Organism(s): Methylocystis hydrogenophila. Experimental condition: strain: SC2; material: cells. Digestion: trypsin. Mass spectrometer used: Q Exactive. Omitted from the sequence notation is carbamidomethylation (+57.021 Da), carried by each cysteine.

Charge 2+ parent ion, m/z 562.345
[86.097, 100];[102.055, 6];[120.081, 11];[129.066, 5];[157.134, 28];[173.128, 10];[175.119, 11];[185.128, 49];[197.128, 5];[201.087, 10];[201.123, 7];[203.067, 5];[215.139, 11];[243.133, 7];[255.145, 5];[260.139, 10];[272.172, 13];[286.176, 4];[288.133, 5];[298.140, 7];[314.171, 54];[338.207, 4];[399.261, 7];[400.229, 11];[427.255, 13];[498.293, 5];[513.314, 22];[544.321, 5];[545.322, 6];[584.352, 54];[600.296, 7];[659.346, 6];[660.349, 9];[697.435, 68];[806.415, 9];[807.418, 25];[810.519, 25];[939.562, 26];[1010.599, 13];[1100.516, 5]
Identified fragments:
y1+	175.119
y2+	272.172
y3+	400.229
y4+	513.314
y5+	584.352
y6+	697.435
y7+	810.519
y8+	939.562
y9+	1010.599
b2+	185.128
b3+	314.171
b4+	427.255
y2-NH3+	255.145
a2+	157.134
a3+	286.176
a4+	399.261
int(AE)	201.087
int(EI-CO)	215.139
int(EI)	243.133
immonium L/I	86.097
immonium E	102.055
Best candidate: IAEILAIQPR, very strong
PTMs: none; Chemical formula: C51H90N14O14; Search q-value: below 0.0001; Source protein: ATP-binding cassette domain-containing protein (EHO51_08660, A0A3G8M5Y4); Residues: 334-343; Order taken from the database: none